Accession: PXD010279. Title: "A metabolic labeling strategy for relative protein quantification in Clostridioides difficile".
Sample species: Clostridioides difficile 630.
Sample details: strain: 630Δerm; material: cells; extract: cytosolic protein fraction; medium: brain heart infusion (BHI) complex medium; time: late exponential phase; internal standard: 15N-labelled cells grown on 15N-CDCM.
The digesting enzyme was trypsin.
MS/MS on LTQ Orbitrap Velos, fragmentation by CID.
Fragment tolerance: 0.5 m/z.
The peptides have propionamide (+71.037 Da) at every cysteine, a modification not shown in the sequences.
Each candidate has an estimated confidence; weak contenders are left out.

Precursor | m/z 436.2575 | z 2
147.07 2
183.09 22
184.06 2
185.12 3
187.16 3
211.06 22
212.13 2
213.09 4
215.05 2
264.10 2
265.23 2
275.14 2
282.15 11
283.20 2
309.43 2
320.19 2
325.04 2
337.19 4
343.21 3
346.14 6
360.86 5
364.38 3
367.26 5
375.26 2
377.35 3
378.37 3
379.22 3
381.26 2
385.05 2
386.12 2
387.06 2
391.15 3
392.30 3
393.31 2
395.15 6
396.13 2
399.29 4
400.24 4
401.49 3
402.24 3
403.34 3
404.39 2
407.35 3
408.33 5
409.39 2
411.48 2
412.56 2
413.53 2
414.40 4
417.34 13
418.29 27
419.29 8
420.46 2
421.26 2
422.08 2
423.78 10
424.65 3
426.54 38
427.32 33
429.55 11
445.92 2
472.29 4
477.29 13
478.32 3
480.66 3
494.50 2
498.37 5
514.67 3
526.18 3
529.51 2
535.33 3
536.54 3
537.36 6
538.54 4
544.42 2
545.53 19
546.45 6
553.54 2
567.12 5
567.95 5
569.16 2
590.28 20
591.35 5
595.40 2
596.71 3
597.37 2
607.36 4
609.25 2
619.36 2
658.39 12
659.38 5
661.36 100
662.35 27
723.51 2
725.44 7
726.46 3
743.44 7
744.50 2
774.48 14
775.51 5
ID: PLAIMAQK [very strong]
Calculated mass: 870.4997 Da
Error: +0.8 ppm
Matched intensity: 42%
Protein: Aldehyde-alcohol dehydrogenase (adhE1, Q184F6)
Location: 53-60
Taxon: Clostridioides difficile
Neutral mass: 870.500 Da
Cleavage: one end was not made by the enzyme
Marked peaks: 147.07: y1 | 183.09: a2 | 211.06: b2 | 275.14: y2 | 282.15: b3 | 346.14: y3 | 395.15: b4 | 396.13: b4 13C | 477.29: y4 | 478.32: y4 13C | 526.18: b5 | 590.28: y5 | 591.35: y5 13C | 597.37: b6 | 661.36: y6 | 662.35: y6 13C | 725.44: b7 | 726.46: b7 13C | 774.48: y7 | 775.51: y7 13C